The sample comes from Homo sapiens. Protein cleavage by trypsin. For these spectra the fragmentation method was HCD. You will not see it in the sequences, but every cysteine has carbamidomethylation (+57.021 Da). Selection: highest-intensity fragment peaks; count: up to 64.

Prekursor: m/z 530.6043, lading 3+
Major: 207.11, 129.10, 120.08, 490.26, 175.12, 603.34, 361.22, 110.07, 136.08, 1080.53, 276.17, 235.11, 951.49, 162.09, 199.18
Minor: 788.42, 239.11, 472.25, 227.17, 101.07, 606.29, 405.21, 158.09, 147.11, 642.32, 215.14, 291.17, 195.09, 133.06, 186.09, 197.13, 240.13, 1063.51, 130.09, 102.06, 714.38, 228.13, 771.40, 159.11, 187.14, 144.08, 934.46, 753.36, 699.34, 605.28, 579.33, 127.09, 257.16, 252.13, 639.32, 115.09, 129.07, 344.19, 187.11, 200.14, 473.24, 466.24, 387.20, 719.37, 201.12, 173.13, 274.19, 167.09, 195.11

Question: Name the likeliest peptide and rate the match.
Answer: {"SFFKEYGQIESVR": 0.99}

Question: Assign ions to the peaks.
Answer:
- 101.07: Q immonium
- 102.06: E immonium
- 120.08: F immonium
- 136.08: Y immonium
- 158.09: y_1-NH3+
- 159.11: internal SV-CO
- 175.12: y_1+
- 186.09: internal GQ
- 187.11: internal SV
- 207.11: a_2+
- 235.11: b_2+
- 257.16: y_2-NH3+
- 274.19: y_2+
- 276.17: internal FK
- 344.19: y_3-NH3+
- 361.22: y_3+
- 387.20: internal FKE-H2O
- 405.21: internal FKE
- 472.25: y_4-H2O+
- 490.26: y_4+
- 603.34: y_5+
- 606.29: b_10-H2O++
- 639.32: b_5+
- 699.34: b_12-H2O++
- 714.38: y_6-NH3+
- 771.40: y_7-NH3+
- 788.42: y_7+
- 934.46: y_8-NH3+
- 951.49: y_8+
- 1063.51: y_9-NH3+
- 1080.53: y_9+